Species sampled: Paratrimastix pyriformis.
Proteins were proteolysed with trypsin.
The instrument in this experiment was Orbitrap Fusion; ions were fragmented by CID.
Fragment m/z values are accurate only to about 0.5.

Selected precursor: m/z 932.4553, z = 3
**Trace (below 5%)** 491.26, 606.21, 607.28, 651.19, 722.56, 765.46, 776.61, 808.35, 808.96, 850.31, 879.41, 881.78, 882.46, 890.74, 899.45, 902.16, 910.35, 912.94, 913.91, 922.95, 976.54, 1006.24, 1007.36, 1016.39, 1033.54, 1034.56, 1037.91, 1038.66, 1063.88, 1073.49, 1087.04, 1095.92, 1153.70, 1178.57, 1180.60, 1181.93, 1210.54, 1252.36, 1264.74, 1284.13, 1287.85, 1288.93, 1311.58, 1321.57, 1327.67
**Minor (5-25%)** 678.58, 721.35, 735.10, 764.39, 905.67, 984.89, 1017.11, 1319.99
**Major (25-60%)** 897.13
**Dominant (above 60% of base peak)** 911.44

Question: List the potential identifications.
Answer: [+229.1629]-FGGDDK[+229.1629]YNIM[+15.9949]FGPDIC[+57.0215]GTGTR
Match confidence: firm, 99%

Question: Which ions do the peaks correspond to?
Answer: 721.35 -> b5; 764.39 -> y7; 735.10 -> b9++; 678.58 -> b8++; 606.21 -> b4; 1033.54 -> y10; 1180.60 -> y11; 976.54 -> y9; 808.35 -> b10++; 765.46 -> y7 iso1; 1034.56 -> y10 iso1; 607.28 -> b4 iso1

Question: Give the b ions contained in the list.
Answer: b4, b5, b8, b9 and b10.

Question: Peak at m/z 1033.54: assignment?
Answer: m/z 1033.54 = y10; the last 10 residues (GPDICGTGTR), charge 1+.